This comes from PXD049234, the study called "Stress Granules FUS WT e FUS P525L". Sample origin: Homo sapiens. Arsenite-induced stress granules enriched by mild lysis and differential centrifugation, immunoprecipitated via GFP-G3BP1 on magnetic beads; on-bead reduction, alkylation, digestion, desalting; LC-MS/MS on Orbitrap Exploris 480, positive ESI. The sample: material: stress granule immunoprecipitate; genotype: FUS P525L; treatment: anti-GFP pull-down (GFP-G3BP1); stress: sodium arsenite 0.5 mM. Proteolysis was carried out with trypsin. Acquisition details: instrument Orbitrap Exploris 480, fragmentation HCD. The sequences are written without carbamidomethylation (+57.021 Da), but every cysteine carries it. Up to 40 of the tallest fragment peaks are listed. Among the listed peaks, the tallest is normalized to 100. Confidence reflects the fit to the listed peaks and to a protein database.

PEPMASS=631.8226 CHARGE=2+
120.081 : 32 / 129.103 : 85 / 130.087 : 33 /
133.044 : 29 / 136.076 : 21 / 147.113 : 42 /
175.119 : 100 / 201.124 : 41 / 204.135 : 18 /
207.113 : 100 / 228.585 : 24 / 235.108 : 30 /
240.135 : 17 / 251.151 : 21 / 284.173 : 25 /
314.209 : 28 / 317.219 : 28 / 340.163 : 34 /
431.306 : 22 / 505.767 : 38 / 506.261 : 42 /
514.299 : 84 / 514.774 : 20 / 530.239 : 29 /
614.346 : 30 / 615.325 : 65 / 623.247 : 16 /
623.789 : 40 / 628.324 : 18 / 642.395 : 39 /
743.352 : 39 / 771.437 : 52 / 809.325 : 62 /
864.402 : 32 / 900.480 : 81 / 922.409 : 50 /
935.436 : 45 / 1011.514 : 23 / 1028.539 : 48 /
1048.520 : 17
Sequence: SFQEEKPLER (almost certain, 99%)
Modifications: none
Molecular formula: C55H87N15O19
Calculated mass: 1261.6303 Da
Mass error: +0.3 ppm
Share of listed intensity explained: 43%
Bond coverage: 6 of 9
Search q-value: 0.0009
Taxon: Homo sapiens
Observed mass: 1261.631 Da
Residues the ladder does not order: S1-F2, P7-E9
Matched peaks: 120.081 [Imm-F] | 175.119 [y1] | 207.113 [a2] | 235.108 [b2] | 505.767 [y8-H2O++] | 506.261 [y8-NH3++] | 514.299 [y4] | 514.774 [y8++] | 642.395 [y5] | 771.437 [y6] | 900.480 [y7] | 1011.514 [y8-NH3] | 1028.539 [y8]